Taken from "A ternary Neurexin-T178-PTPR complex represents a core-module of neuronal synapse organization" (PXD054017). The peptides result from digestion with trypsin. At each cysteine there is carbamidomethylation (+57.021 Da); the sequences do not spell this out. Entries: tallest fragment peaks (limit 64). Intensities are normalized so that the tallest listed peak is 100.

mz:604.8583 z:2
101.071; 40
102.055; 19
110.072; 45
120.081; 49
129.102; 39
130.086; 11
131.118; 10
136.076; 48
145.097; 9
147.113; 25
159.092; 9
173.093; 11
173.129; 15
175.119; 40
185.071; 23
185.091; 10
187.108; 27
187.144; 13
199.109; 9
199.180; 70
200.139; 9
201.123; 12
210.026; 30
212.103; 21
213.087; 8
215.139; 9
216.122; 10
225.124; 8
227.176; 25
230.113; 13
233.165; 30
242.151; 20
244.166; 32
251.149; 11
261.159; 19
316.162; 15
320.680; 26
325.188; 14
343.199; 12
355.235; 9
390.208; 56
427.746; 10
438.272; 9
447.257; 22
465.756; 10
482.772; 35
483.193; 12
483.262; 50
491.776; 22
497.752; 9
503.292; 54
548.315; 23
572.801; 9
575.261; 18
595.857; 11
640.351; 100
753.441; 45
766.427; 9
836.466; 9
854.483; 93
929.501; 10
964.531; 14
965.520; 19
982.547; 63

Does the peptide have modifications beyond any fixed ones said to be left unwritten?
The answer is no.

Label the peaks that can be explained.
| m/z | ion |
|---|---|
| 101.071 | immonium Q |
| 110.072 | immonium H |
| 175.119 | y1 |
| 187.144 | TL-CO internal |
| 199.180 | a2 |
| 212.103 | QT-H2O internal |
| 215.139 | TL internal |
| 227.176 | b2 |
| 230.113 | QT internal |
| 242.151 | LQ internal |
| 251.149 | LH internal |
| 316.162 | y3-NH3 |
| 320.680 | y6 2+ |
| 325.188 | LQT-H2O internal |
| 343.199 | LQT internal |
| 355.235 | b3 |
| 390.208 | y4 |
| 427.746 | y8 2+ |
| 438.272 | b4-H2O |
| 482.772 | y9-H2O 2+ |
| 483.262 | y9-NH3 2+ |
| 491.776 | y9 2+ |
| 503.292 | y5 |
| 548.315 | y10 2+ |
| 595.857 | precursor-H2O 2+ |
| 640.351 | y6 |
| 753.441 | y7 |
| 836.466 | y8-H2O |
| 854.483 | y8 |
| 964.531 | y9-H2O |
| 965.520 | y9-NH3 |
| 982.547 | y9 |

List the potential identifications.
LLQTLHLGTGR 0.99

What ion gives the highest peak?
The identity of the m/z 640.351 peak is y6: the last 6 residues (HLGTGR), charge 1+.

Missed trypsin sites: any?
The peptide contains none.

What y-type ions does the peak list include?
y1, y4, y5, y6, y7, y8, y9 and y10.